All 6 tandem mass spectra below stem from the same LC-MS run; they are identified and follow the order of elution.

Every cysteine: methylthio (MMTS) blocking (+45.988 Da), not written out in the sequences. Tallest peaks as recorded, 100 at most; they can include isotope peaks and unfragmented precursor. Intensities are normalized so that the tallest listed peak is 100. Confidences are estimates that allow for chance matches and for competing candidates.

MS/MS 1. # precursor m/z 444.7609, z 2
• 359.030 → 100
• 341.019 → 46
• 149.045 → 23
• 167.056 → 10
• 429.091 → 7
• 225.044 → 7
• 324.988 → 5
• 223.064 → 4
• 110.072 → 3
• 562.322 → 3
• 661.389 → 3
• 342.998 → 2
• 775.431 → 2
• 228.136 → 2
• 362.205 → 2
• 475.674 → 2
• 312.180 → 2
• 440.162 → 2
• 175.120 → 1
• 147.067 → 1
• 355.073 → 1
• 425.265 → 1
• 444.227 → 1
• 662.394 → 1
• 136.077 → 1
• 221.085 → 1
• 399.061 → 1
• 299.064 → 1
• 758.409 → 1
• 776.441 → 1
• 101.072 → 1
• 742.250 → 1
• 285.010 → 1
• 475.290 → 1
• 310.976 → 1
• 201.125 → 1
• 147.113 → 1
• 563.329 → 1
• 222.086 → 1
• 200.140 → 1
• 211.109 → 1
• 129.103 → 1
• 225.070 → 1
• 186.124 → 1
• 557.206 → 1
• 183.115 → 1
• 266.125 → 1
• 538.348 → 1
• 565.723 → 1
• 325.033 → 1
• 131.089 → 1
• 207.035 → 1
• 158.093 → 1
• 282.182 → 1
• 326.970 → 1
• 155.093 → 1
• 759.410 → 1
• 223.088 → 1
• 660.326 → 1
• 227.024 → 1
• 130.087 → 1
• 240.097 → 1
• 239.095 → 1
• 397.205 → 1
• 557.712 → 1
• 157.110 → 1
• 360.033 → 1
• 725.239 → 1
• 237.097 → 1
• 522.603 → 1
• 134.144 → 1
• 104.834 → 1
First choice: INVSISQK
Conf.: probable
Peak identities:
imm. Q: 101.072
y1-H2O: 129.103
y1-NH3: 130.087
y1: 147.113
a2: 200.140
b2-NH3: 211.109
b2: 228.136
y3: 362.205
y4: 475.290
y5: 562.322
y5 13C: 563.329
y6: 661.389
y6 13C: 662.394
y7-NH3: 758.409
y7-NH3 13C: 759.410
y7: 775.431
y7 13C: 776.441

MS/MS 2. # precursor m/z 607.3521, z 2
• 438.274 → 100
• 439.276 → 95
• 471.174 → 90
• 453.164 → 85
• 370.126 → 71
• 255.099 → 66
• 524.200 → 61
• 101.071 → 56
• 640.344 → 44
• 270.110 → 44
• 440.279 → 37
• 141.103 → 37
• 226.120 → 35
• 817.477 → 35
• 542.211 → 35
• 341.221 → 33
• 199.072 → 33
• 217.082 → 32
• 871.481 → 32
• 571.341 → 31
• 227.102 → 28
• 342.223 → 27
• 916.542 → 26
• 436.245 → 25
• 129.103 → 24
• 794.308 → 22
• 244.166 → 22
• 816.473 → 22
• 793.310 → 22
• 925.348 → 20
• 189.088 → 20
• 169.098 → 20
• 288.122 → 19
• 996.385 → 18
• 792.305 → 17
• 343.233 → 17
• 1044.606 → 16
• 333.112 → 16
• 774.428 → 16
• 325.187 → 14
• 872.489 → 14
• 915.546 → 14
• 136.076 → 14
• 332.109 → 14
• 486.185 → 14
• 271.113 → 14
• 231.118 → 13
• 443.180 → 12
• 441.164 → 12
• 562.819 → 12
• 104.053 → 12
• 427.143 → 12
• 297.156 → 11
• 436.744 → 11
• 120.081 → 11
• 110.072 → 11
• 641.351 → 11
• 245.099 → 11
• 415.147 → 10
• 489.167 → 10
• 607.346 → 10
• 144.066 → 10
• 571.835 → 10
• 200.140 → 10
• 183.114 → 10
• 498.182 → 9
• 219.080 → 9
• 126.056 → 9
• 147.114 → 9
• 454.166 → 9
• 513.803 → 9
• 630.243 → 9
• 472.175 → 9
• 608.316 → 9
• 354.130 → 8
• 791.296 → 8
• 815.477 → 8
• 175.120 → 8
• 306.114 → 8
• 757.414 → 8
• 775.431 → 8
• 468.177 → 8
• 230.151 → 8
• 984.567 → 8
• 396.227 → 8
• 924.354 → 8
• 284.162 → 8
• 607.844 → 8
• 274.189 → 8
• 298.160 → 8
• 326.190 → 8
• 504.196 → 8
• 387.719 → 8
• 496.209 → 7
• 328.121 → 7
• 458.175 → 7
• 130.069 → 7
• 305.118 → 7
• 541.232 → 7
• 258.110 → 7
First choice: TKLPPGFINAR
Conf.: probable
Peak identities:
imm. F: 120.081
y1: 175.120
b2: 230.151
b3: 343.233
y7^2+: 387.719
y8^2+: 436.245
y8^2+ 13C: 436.744
y7: 774.428
y7 13C: 775.431
y8: 871.481
y8 13C: 872.489
y9: 984.567

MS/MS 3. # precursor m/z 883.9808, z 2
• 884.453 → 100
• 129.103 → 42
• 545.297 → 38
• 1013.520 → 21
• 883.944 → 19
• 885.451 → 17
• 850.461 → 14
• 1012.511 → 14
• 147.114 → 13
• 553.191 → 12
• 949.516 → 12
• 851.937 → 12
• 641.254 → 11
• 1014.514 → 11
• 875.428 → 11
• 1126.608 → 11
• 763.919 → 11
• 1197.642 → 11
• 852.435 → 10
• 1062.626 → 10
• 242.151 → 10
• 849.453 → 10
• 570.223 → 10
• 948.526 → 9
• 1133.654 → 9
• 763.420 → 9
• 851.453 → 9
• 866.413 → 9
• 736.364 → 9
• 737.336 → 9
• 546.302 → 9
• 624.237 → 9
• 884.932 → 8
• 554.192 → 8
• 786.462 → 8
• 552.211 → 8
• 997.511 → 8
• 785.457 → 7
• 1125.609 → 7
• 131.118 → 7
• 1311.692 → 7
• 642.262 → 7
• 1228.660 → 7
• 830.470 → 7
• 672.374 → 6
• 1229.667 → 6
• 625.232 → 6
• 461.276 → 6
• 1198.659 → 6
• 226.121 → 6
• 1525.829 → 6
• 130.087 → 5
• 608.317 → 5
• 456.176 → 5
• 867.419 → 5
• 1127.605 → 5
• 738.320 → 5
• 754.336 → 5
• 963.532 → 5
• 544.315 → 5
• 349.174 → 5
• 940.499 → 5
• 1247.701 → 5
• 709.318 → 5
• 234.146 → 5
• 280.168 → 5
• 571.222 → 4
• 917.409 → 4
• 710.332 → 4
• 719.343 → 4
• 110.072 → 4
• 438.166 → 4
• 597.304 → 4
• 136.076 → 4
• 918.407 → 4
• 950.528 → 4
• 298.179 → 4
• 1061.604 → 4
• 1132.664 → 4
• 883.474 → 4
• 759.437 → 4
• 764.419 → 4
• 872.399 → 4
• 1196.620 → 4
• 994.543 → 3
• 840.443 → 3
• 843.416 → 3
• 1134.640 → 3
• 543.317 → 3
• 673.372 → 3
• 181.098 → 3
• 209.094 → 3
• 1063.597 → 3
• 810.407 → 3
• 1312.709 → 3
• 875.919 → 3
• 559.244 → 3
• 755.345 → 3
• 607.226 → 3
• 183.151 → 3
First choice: IQPTVGQNVATIPVDSK
Conf.: probable
Peak identities:
y1-H2O: 129.103
y1-NH3: 130.087
y1: 147.114
y2: 234.146
b2: 242.151
y3: 349.174
y5: 545.297
y5 13C: 546.302
y15^2+: 763.420
y15^2+ 13C: 763.919
y15^2+ 13C2: 764.419
y8: 830.470
y12: 1228.660
y12 13C: 1229.667
y15: 1525.829

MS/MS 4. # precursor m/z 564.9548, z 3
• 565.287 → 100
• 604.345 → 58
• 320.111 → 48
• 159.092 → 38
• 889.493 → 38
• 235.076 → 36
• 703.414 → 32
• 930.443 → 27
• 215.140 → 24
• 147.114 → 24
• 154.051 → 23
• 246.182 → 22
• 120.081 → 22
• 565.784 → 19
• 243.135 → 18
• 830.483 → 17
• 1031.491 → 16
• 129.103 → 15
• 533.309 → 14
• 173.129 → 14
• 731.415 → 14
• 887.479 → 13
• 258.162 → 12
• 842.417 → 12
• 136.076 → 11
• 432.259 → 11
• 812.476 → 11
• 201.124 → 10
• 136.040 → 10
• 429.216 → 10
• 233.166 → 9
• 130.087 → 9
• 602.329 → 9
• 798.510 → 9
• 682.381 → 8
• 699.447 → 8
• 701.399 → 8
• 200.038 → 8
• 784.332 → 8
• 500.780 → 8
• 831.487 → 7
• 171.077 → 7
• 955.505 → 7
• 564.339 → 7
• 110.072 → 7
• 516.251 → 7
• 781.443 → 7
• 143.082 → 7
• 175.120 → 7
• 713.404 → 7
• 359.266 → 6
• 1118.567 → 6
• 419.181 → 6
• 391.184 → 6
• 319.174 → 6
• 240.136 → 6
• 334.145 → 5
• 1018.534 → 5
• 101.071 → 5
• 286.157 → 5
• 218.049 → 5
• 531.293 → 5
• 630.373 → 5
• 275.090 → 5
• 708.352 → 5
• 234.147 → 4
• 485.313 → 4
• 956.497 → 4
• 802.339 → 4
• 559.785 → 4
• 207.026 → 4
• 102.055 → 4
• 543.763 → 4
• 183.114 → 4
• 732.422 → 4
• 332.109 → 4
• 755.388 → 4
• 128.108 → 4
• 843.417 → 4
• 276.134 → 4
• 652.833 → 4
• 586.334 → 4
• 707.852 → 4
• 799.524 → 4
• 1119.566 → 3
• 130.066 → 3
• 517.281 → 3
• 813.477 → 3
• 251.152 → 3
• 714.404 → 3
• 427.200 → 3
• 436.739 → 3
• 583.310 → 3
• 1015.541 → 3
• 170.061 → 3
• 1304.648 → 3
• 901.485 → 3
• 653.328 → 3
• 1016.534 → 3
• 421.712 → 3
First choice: IFQWYLSSHELNR
Conf.: secure
Peak identities:
imm. Q: 101.071
imm. E: 102.055
imm. H: 110.072
imm. F: 120.081
imm. Y: 136.076
imm. W: 159.092
y1: 175.120
a2: 233.166
y7^2+: 421.712
y4: 531.293
y9^2+: 559.785
y10^2+: 652.833
y11-H2O^2+: 707.852
y11-H2O^2+ 13C: 708.352
y6: 755.388
y7: 842.417
y7 13C: 843.417
y8: 955.505
y9: 1118.567
y9 13C: 1119.566
y10: 1304.648

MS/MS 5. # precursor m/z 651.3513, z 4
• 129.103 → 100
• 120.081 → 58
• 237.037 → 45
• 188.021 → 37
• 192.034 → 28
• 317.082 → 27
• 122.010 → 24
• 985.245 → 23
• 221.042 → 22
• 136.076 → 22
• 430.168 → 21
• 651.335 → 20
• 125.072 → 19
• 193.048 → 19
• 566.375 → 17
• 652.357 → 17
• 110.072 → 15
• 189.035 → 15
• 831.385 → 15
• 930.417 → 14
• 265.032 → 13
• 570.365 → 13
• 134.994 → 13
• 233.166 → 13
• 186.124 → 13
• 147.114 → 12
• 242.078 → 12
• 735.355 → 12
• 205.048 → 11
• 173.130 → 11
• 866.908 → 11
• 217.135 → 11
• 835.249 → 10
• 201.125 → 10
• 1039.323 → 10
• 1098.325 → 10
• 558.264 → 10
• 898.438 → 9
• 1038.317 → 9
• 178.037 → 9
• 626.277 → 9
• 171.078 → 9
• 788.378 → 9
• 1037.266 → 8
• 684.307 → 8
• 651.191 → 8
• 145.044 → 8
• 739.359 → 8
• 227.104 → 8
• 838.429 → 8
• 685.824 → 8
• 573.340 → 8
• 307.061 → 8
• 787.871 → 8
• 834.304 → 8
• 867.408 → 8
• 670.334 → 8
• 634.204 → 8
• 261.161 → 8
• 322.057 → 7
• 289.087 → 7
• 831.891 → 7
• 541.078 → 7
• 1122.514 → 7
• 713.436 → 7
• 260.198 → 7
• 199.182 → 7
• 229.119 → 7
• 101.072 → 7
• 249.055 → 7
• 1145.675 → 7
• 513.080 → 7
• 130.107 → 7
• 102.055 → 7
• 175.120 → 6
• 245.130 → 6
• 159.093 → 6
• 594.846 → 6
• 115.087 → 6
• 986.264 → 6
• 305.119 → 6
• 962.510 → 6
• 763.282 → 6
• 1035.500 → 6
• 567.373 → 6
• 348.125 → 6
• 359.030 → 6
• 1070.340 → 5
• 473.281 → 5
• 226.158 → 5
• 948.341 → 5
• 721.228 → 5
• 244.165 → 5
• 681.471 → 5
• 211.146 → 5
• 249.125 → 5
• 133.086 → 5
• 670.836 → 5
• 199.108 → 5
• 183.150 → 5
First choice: GSNVMHIVPFVEFPLHLDPNVLK
Conf.: probable
Peak identities:
imm. E: 102.055
imm. H: 110.072
imm. F: 120.081
y1-H2O: 129.103
y1-H2O 13C: 130.107
y1: 147.114
b3-NH3: 242.078
y2: 260.198
y5: 570.365
y10^2+: 573.340
b6: 626.277
b7: 739.359
b8: 838.429
y10: 1145.675

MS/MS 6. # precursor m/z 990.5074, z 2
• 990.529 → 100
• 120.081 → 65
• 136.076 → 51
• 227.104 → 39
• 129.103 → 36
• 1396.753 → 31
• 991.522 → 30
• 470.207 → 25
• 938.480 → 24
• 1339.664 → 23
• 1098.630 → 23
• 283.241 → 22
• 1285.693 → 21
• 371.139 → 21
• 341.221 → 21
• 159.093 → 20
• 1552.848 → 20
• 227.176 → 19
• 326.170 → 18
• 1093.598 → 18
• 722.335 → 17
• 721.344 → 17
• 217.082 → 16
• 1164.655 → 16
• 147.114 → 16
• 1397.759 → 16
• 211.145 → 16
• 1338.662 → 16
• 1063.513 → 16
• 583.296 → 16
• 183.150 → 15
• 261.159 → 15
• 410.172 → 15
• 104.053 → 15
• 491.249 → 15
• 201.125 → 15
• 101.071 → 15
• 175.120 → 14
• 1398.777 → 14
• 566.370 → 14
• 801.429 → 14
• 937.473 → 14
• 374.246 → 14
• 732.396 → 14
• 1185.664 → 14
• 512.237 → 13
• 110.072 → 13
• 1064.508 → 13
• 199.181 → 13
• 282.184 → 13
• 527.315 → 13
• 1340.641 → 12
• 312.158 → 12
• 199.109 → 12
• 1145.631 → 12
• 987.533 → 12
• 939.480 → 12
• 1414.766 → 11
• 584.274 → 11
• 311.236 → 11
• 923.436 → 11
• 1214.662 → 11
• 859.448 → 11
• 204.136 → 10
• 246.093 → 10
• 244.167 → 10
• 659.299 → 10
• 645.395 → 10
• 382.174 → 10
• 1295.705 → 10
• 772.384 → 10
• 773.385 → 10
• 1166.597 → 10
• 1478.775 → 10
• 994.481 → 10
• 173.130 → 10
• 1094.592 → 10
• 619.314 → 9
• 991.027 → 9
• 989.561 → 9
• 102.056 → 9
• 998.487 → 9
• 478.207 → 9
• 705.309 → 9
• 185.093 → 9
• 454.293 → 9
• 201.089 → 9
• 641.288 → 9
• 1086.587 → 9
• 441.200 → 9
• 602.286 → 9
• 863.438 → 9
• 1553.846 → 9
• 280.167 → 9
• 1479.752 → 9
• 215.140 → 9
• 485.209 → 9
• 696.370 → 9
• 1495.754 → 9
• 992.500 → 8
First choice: DGPSAGVTMATSFLSLALNK
Conf.: probable
Peak identities:
imm. M: 104.053
imm. F: 120.081
y1-H2O: 129.103
y1: 147.114
y2: 261.159
y3: 374.246
b5-H2O: 410.172
b6: 485.209
b7: 584.274
y6: 645.395
y11: 1164.655
y12: 1295.705
y13: 1396.753
y13 13C: 1397.759
y14-NH3: 1478.775
y15: 1552.848
y15 13C: 1553.846

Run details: This one is from Saccharomyces cerevisiae. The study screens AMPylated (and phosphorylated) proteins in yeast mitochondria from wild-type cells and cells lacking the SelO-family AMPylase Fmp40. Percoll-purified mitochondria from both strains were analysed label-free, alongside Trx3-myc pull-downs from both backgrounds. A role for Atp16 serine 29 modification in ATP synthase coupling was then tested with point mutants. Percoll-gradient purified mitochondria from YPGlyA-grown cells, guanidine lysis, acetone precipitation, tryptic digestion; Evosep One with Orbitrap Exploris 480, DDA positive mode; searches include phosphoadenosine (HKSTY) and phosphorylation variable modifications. Sample conditions: material: mitochondria; method: Orbitrap Exploris 480, DDA positive mode. Digest: trypsin.